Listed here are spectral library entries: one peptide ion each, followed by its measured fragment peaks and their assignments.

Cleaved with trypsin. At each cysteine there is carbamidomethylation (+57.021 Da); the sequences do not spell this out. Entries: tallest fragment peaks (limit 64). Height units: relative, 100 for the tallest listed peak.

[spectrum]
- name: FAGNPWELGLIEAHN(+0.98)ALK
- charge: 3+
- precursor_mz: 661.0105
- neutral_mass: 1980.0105
102.0550   5 (immonium E), 110.0714   12 (immonium H), 120.0806   100 (immonium F),
125.0705   6, 129.1019   21 (y_1-H2O), 130.0860   11 (y_1-NH3),
136.0753   23, 143.1174   6, 147.1123   18 (y_1),
157.1329   6, 159.0914   11 (immonium W), 173.1282   8,
175.1183   12, 185.1644   8, 191.1173   43 (a_2),
197.1275   5, 199.1800   7, 201.1229   11,
213.1587   4, 213.9904   15, 215.1381   7 (int(EL-CO)),
217.0809   5, 217.0965   6, 219.1122   37 (b_2),
219.1487   6, 228.1334   7, 243.1082   4 (int(AGN)),
243.1328   5 (int(EL)), 244.1650   11, 256.1436   21 (int(PW-CO)),
260.1955   7 (y_2), 271.1065   6, 276.1334   10 (b_3),
284.1385   27 (int(PW)), 300.1545   6 (int(ELG)), 316.1291   7 (int(WE)),
331.2328   11 (y_3), 345.1542   12, 357.2487   6,
390.1756   10 (b_4), 413.1805   26 (int(PWE)), 446.2589   22 (y_4),
448.7436   5 (y_8 2+), 526.2631   9 (int(PWEL)), 531.2866   7,
531.6212   8, 583.3226   12 (y_5), 590.3344   5 (y_11 2+),
654.3546   14 (y_6), 696.3680   7 (int(PWELGL)), 765.3858   6 (y_7-H2O),
783.3990   23 (y_7), 796.4248   16 (y_14 2+), 810.5406   15,
825.3837   5, 896.4903   13, 897.4808   7,
920.4751   5, 1009.5553   6 (y_9), 1051.6189   6,
1066.5856   25 (y_10), 1179.6688   19 (y_11), 1290.6992   5 (y_12-H2O),
1308.7167   14 (y_12)
Estimated confidence: 99%

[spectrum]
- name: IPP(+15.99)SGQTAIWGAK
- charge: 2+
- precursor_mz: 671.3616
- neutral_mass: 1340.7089
120.0807   2, 126.0548   4, 127.0865   5,
129.1021   5 (y_1-H2O), 130.0862   3 (y_1-NH3), 136.0755   6,
141.0655   2, 147.1126   5 (y_1), 155.0812   6,
158.0924   4 (int(GQ-CO)), 183.0758   3, 183.1490   36 (a_2),
186.0869   5 (int(GQ)), 211.1437   27 (b_2), 215.0436   2,
248.1600   2, 268.1650   2, 275.1708   3 (y_3),
310.1756   3, 351.2021   2, 359.1368   2,
368.1555   2, 391.7416   2, 411.2240   3 (b_4),
444.2274   2 (y_4-NH3), 451.1918   5, 459.2329   3,
461.2497   16 (y_4), 469.2030   3, 512.2718   3,
515.3176   10, 522.2297   16, 535.3231   2,
540.2401   10, 574.3325   6 (y_5), 605.8129   5 (y_12-H2O 2+),
614.8182   8 (y_12 2+), 638.8336   3, 642.3216   3,
645.3707   4 (y_6), 653.3242   11, 685.4230   2,
746.4169   6 (y_7), 755.4001   2, 782.4754   10,
839.4002   4, 868.4412   4, 869.4405   8,
896.4232   4, 914.4867   2, 931.4974   4 (y_9),
967.4653   2, 982.5236   2, 1018.5223   2 (y_10),
1038.5454   3, 1039.5471   10, 1046.4939   2,
1095.5515   2, 1103.5225   3, 1113.5664   100 (y_11-H2O),
1122.5867   3, 1131.5747   6 (y_11), 1186.5806   2,
1203.5886   2
Estimated confidence: 90%